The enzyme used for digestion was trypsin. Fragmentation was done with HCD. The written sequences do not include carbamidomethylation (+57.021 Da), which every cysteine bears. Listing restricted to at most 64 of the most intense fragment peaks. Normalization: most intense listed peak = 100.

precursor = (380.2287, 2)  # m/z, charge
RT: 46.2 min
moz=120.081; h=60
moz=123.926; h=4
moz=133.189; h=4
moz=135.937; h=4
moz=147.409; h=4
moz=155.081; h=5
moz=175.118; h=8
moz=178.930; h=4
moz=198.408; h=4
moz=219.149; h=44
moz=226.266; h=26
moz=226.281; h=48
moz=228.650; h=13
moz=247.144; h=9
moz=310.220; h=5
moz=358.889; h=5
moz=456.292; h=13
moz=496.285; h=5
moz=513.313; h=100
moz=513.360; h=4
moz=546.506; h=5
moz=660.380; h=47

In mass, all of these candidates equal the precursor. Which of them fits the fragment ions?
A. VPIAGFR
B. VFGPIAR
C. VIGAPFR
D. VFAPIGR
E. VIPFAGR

Selected: B, VFGPIAR. Series b and y, matched ions: 2 for A, 6 for B, 2 for C, 4 for D and 2 for E.

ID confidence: 0.98
Peak identities: y5 (513.313), immonium F (120.081), y6 (660.380), a2 (219.149), y4 (456.292), y4 2+ (228.650), b2 (247.144), y1 (175.118), int GP (155.081)